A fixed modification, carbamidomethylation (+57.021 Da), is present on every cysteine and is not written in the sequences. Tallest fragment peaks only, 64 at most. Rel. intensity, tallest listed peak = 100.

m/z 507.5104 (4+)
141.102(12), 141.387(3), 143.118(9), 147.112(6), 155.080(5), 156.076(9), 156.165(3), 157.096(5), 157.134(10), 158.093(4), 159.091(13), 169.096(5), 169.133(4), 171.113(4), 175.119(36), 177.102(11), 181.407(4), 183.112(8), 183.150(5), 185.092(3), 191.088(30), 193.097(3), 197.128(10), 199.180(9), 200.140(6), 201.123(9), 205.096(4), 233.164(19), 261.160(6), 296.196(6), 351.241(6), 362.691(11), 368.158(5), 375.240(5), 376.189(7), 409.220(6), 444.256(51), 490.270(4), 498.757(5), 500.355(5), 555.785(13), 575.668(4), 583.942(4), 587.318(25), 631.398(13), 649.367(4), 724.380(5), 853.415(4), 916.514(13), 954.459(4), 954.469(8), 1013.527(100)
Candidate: GFNIDSLAVGVTEHPDISR - 99%
Formula: C88H139N25O30 | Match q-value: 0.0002 | Protein match: Acetolactate synthase small subunit (ilvH, A0ABY3YXL2) | Location: 28-46 | Order taken from the database: G1-F2, N3-V9, G10-V11, I17-S18
Fragment assignments:
175.119 → y1+
375.240 → y3+
490.270 → y4+
587.318 → y5+
724.380 → y6+
362.691 → y6++
853.415 → y7+
954.459 → y8+
555.785 → y10++
205.096 → b2+
158.093 → y1-NH3+
177.102 → a2+
368.158 → internal-TEH

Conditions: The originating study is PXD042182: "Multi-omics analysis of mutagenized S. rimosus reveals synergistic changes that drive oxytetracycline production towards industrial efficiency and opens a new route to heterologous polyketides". Taxonomy: Streptomyces rimosus subsp. rimosus. Experimental condition: material: cells. Cleavage enzyme: trypsin. MS/MS acquired on Q Exactive HF. Note that fragments of known charge are reported as if singly charged.